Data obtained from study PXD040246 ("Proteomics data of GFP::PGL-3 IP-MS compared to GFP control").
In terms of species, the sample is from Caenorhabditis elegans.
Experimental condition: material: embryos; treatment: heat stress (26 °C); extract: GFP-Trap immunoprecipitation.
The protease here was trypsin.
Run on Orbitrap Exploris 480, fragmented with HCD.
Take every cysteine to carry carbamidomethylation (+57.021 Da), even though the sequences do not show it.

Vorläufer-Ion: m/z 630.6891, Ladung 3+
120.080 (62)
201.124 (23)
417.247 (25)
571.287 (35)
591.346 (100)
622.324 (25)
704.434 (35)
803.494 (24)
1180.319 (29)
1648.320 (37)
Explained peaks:
| m/z | ion |
|---|---|
| 591.346 | y5 |
| 704.434 | y6 +L |
| 803.494 | y7 +V |
| 201.124 | b2 +IS |
| 571.287 | b6 |
| 120.080 | immonium F |
Top hit: ISAGNQFVQAAVLPFLSK
Conf.: probable
Mass error: +2.3 ppm
Protein match: Proteasome component Ecm29 N-terminal domain-containing protein (ecps-1, Q18983)
Observed mass: 1889.045 Da
Order not fixed by the main ion series: I1-S2, A3-Q6, F7-A11, P14-K18